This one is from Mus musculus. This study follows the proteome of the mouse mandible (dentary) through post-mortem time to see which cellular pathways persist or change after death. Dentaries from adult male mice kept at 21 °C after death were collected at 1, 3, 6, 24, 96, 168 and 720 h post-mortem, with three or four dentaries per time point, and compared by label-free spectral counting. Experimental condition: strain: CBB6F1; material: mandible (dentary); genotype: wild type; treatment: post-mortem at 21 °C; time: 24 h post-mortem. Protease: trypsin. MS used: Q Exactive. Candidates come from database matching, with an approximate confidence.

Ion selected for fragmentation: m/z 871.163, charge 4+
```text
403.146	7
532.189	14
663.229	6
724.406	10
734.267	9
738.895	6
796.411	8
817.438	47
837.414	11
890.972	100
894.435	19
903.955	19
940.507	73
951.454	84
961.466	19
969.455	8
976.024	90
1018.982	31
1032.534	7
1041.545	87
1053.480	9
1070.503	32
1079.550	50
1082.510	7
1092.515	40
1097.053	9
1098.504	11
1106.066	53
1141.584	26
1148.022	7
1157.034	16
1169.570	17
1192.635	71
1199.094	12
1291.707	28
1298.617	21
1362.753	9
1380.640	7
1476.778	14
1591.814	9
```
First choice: SIVNNGHSFNVEFDDSQDNAVLKGGPLSDSYR
Confidence: almost certain
PTMs: none
Chemical formula: C149H225N43O54
Matched intensity: 50%
Backbone bonds with an ion: 16 of 31
Neutral mass: 3480.623 Da
Ion assignments:
y14(2+)	738.895
y15(2+)	796.411
y7	837.414
y8	894.435
y17(2+)	903.955
y9	951.454
y18(2+)	961.466
y19(2+)	1018.982
b10-17	1053.480
b10	1070.503
y10	1079.550
y20(2+)	1092.515
a11	1141.584
y21-18(2+)	1148.022
y21(2+)	1157.034
b11	1169.570
y11	1192.635
y12	1291.707
b12	1298.617
y13	1362.753
y25(2+)	1380.640
y14	1476.778
y15	1591.814